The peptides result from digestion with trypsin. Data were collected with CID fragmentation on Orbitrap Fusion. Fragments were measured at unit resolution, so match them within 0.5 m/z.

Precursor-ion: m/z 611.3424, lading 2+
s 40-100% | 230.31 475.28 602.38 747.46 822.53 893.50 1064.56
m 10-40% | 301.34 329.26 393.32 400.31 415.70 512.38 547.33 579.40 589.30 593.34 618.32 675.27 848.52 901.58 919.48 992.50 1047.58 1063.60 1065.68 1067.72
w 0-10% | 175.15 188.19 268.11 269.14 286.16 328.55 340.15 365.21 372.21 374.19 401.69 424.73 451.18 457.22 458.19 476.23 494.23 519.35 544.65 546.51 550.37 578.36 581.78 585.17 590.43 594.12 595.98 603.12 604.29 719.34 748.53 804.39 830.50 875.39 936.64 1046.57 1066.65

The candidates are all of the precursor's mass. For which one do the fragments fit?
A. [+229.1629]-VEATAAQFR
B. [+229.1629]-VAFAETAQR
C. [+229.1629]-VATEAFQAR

Answer: B

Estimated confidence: 99%
Peak identities: y1 (175.15), y2-NH3 (286.16), a1 (301.34), b1 (329.26), a2 (372.21), y3 (374.19), b2 (400.31), y4-H2O (457.22), y4 (475.28), y4 M+1 (476.23), a3 (519.35), b3 (547.33), parent-H2O++ (602.38), y5 (604.29), b4 (618.32), y6 (675.27), b5 (747.46), b5 M+1 (748.53), y7-H2O (804.39), y7 (822.53), b6-H2O (830.50), b6 (848.52), y8-H2O (875.39), y8 (893.50), b7-H2O (901.58), b7 (919.48), b8 (1047.58)